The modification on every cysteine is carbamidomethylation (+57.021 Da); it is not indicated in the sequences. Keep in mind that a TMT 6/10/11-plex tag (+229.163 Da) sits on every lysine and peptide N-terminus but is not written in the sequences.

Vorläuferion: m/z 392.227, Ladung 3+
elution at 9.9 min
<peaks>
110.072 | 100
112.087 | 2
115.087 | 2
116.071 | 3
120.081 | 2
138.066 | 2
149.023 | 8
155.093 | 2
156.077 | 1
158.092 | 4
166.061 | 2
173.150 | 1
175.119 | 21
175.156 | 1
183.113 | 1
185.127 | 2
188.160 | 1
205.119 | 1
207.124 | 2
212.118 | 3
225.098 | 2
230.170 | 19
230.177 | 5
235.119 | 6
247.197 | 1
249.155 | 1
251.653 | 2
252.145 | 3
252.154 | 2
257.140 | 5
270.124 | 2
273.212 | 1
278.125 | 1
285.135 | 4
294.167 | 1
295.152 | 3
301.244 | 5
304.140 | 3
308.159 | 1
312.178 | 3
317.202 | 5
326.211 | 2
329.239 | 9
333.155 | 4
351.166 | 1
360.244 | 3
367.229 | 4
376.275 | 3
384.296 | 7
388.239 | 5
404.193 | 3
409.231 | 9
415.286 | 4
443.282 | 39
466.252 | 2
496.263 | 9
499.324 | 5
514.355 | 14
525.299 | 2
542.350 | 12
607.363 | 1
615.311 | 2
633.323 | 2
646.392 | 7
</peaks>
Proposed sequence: VNVHSPHR
Est. probability: 99%
Modifications: only the fixed ones
Chemical formula: C48[13C]4H84N17[15N]O13
Calculated mass: 1173.6570 Da
Cleavages seen: 7 of 7
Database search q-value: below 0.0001
Organism: Homo sapiens
Neutral mass: 1173.659 Da
Fragment matches:
<peaks>
110.072 | 100 "imm. H"
112.087 | 2 "imm. R-NH3"
115.087 | 2 "none"
116.071 | 3 "none"
120.081 | 2 "none"
138.066 | 2 "none"
149.023 | 8 "none"
155.093 | 2 "none"
156.077 | 1 "none"
158.092 | 4 "y1-NH3"
166.061 | 2 "none"
173.150 | 1 "none"
175.119 | 21 "y1"
175.156 | 1 "none"
183.113 | 1 "none"
185.127 | 2 "none"
188.160 | 1 "none"
205.119 | 1 "y3^2+"
207.124 | 2 "PH-CO internal"
212.118 | 3 "none"
225.098 | 2 "HS internal"
230.170 | 19 "tag ion"
230.177 | 5 "none"
235.119 | 6 "PH internal"
247.197 | 1 "none"
249.155 | 1 "none"
251.653 | 2 "none"
252.145 | 3 "none"
252.154 | 2 "none"
257.140 | 5 "none"
270.124 | 2 "none"
273.212 | 1 "none"
278.125 | 1 "none"
285.135 | 4 "none"
294.167 | 1 "y2-H2O"
295.152 | 3 "y2-NH3"
301.244 | 5 "a1"
304.140 | 3 "none"
308.159 | 1 "y5-H2O^2+"
312.178 | 3 "y2"
317.202 | 5 "none"
326.211 | 2 "none"
329.239 | 9 "b1"
333.155 | 4 "none"
351.166 | 1 "none"
360.244 | 3 "none"
367.229 | 4 "none"
376.275 | 3 "none"
384.296 | 7 "none"
388.239 | 5 "none"
404.193 | 3 "none"
409.231 | 9 "y3"
415.286 | 4 "a2"
443.282 | 39 "b2"
466.252 | 2 "none"
496.263 | 9 "y4"
499.324 | 5 "none"
514.355 | 14 "a3"
525.299 | 2 "none"
542.350 | 12 "b3"
607.363 | 1 "none"
615.311 | 2 "y5-H2O"
633.323 | 2 "y5"
646.392 | 7 "none"
</peaks>

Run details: Sample: Homo sapiens. Conditions of this sample: run type: fraction series; material: cells; fraction: 7. Cleaved with trypsin. The mass spectrometer used was Q Exactive HF, with HCD as the fragmentation method.